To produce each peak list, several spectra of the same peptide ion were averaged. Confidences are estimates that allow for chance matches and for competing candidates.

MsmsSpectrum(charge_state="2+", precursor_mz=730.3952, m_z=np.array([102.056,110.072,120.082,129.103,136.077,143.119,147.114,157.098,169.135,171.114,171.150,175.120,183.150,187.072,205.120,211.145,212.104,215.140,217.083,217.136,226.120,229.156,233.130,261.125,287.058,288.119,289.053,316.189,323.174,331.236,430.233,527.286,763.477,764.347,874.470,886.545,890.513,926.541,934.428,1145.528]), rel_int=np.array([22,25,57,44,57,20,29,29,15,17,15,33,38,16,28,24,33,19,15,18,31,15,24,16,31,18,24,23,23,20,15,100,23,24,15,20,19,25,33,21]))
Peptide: VGETFYGYLVALK
Estimated probability: 90%
Mods: none | Chemical formula: C71H106N14O19 | Explained intensity: 30% | Bonds covered: 5 of 12 | Protein's organism: Escherichia coli | Order not fixed by the main ion series: V1-G2, E3-F5, G7-V10, A11-L12
Explained peaks:
120.082 → immonium F
136.077 → immonium Y
129.103 → a2
147.114 → y1
157.098 → b2
926.541 → y8
763.477 → y7
102.056 → immonium E
331.236 → y3
288.119 → internal GET

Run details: The sample was sourced from Escherichia coli. Fragmentation type: HCD.